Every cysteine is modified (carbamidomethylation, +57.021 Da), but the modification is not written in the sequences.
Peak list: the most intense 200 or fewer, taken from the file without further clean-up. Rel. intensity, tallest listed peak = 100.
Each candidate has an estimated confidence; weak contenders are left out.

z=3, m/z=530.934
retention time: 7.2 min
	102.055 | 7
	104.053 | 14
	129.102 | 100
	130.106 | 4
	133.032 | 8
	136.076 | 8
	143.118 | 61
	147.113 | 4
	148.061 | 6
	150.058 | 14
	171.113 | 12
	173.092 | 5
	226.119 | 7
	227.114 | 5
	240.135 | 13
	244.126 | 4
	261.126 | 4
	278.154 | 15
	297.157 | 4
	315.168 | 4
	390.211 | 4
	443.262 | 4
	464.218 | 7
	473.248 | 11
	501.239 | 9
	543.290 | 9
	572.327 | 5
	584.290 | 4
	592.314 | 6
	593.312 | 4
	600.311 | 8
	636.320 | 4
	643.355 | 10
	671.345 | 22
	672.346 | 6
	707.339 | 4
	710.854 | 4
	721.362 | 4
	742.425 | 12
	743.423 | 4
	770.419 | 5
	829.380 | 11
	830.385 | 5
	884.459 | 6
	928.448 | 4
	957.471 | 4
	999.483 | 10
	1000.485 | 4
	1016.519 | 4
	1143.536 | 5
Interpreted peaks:
150.058: y1 +M
278.154: y2 +K
464.218: y4 +GE
592.314: y5 +K
707.339: y6 +D
710.854: y12++
171.113: b2 +AV
543.290: b5 +SRE
671.345: b6 +Q
770.419: b7 +V
884.459: b8 +N
999.483: b9 +D
261.126: y2-NH3
240.135: b3-H2O
584.290: b11-NH3++
143.118: a2
643.355: a6
742.425: a7
297.157: internal-KGE-H2O
315.168: internal-KGE
443.262: internal-KGEK
501.239: internal-SREQ
102.055: immonium E
104.053: immonium M
593.312: y5 isotope
672.346: b6 isotope
743.423: a7 isotope
1000.485: b9 isotope
Potential peptides: {"AVSREQVNDKGEKM": "firm, 99%"}
Elemental formula: C64H111N21O24S
Theoretical neutral mass: 1589.7832 Da
Bond coverage: 9 of 13
Precursor neutral mass: 1589.780 Da
Residues the ladder does not order: A1-V2, S3-E5, G11-E12

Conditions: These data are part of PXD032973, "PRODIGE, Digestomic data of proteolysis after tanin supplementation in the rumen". Sample: Medicago x varia. No protease digestion was performed before the peptides were measured.